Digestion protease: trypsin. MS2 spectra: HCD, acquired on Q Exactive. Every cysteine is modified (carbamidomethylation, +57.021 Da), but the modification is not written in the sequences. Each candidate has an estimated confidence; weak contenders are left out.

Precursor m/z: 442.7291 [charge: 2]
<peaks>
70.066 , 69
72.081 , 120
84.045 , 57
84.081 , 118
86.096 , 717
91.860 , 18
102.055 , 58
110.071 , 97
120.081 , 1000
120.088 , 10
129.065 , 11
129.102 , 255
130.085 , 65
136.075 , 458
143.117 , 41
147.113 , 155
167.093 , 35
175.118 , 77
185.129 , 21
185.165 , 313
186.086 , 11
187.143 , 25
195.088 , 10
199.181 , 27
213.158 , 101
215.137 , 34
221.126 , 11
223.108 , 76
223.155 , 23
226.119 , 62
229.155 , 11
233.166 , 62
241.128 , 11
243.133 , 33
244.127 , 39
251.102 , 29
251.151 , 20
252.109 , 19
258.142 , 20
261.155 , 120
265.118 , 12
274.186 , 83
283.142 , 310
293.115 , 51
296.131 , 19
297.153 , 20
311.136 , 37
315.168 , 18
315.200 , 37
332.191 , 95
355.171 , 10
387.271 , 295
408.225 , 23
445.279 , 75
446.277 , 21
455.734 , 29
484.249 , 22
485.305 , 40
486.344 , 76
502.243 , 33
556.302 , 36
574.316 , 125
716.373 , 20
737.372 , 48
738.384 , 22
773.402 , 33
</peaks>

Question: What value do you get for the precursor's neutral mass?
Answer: Neutral mass: 883.444 Da; formula: (m/z − 1.00728) × 2.

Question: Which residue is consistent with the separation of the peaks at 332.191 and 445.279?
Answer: Peak-to-peak difference 113.088; matches leucine or isoleucine (L/I), residue mass 113.084.

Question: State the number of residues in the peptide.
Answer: 7 residues in total.

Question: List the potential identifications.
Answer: FYELANK
Certainty: 0.99
Other contenders: -

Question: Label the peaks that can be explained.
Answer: {"y1": 147.113, "y2": 261.155, "y3": 332.191, "y4": 445.279, "y5": 574.316, "y6": 737.372, "b2": 311.136, "y1-H2O": 129.102, "y1-NH3": 130.085, "y2-NH3": 244.127, "y3-NH3": 315.168, "y5-H2O": 556.302, "a2": 283.142, "int. LA": 185.129, "int. AN": 186.086, "int. EL-CO": 215.137, "int. EL": 243.133, "immonium E-H2O": 84.045, "immonium K-NH3": 84.081, "immonium L/I": 86.096, "immonium E": 102.055, "immonium F": 120.081, "immonium Y": 136.075}

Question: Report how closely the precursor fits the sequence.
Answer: The calculated value is m/z 442.7293, and the resulting error is -0.4 ppm.

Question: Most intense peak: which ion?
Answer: The peak at m/z 120.081 is assigned to immonium F, which represents the immonium ion of phenylalanine.

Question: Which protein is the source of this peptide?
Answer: Large ribosomal subunit protein mL38 (MRPL35, Q06678), residues 88 to 94.